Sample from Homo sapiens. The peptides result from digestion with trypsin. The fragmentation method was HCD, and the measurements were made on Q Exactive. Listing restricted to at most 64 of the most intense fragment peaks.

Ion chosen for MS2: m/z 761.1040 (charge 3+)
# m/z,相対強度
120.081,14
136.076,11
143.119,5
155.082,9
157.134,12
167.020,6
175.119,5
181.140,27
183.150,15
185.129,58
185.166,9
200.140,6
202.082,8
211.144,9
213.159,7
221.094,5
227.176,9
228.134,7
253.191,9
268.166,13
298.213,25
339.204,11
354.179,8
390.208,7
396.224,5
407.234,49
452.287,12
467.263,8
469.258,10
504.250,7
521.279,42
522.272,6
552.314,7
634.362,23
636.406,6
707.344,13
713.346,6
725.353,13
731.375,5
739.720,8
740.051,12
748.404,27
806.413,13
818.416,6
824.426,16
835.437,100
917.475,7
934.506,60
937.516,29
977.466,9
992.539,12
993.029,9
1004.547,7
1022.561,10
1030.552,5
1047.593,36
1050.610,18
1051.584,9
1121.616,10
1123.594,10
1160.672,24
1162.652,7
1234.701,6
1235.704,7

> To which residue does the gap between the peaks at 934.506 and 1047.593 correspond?
For a gap of 113.087, the match is leucine or isoleucine (L/I), with residue mass 113.084.

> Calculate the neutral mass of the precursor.
Using (m/z − 1.00728) × 3, the mass is 2280.290 Da.

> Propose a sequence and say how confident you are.
IAIPGLAGAGNSVLLVSNLNPER[+6.0201]
Confidence: 99%
Other possibilities: none

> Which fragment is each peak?
181.140 is y1 | 407.234 is y3 | 521.279 is y4 | 634.362 is y5 | 748.404 is y6 | 835.437 is y7 | 934.506 is y8 | 1047.593 is y9 | 1160.672 is y10 | 992.539 is y20++ | 185.129 is b2 | 298.213 is b3 | 452.287 is b5 | 636.406 is b7 | 1022.561 is b12 | 390.208 is y3-NH3 | 504.250 is y4-NH3 | 731.375 is y6-NH3 | 818.416 is y7-NH3 | 917.475 is y8-NH3 | 1030.552 is y9-NH3 | 1004.547 is b12-H2O | 157.134 is a2 | 155.082 is int PG | 183.150 is int IP-CO | 185.166 is int VL-CO | 200.140 is int NL-CO | 202.082 is int NS | 211.144 is int IP | 213.159 is int VL | 227.176 is int LL | 228.134 is int NL | 268.166 is int IPG | 339.204 is int AIPG | 396.224 is int PGLAG | 467.263 is int PGLAGA

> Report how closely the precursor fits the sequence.
Theoretical m/z = 761.1038, thus error = +0.2 ppm.